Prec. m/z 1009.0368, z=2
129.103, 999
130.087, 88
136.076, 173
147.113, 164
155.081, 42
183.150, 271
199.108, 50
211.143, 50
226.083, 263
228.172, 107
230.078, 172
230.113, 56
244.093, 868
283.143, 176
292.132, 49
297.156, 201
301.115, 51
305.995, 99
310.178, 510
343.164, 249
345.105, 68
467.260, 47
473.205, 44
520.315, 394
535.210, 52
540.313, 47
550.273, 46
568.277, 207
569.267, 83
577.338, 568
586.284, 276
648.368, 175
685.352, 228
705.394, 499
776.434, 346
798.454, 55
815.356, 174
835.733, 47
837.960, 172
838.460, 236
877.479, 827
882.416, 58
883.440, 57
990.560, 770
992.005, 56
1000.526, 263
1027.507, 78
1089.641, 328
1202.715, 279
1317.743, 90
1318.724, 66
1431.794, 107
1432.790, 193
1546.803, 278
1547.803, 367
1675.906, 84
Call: ENVKDNDLVITAGAGPIYK (confidence 99%)
Modifications: none | Chemical formula: C89H145N23O30 | Monoisotopic mass: 2016.0528 Da | Intensity explained: 89% | Bond coverage: 16 of 18 | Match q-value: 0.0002 | From protein: UDP-N-acetylmuramate--L-alanine ligase (murC, Q181B7) | Taxon: Clostridioides difficile
Ions assigned: y1-H2O = 129.103 | y1-NH3 = 130.087 | Y immonium = 136.076 | y1 = 147.113 | GP internal = 155.081 | PI-CO internal = 183.150 | PI internal = 211.143 | b2-H2O = 226.083 | VK internal = 228.172 | DN internal = 230.078 | TAG internal = 230.113 | b2 = 244.093 | GAGP internal = 283.143 | y2 = 310.178 | b3 = 343.164 | DND internal = 345.105 | y4 = 520.315 | b5-H2O = 568.277 | y5 = 577.338 | b5 = 586.284 | y6 = 648.368 | b13²⁺ = 685.352 | y7 = 705.394 | y8 = 776.434 | b7 = 815.356 | y16²⁺ = 837.960 | y16²⁺ M+1 = 838.460 | y9 = 877.479 | y10 = 990.560 | prec-NH3²⁺ = 1000.526 | b9 = 1027.507 | y11 = 1089.641 | y12 = 1202.715 | y13 = 1317.743 | y14 = 1431.794 | y15 = 1546.803 | y15 M+1 = 1547.803

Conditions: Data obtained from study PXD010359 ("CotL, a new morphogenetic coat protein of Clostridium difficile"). The biological source of the sample is Clostridioides difficile 630. Experimental condition: strain: 630; material: spores; extract: total spore proteins, urea 8 M. Digest: trypsin. Instrument: Q Exactive HF (fragmentation by HCD).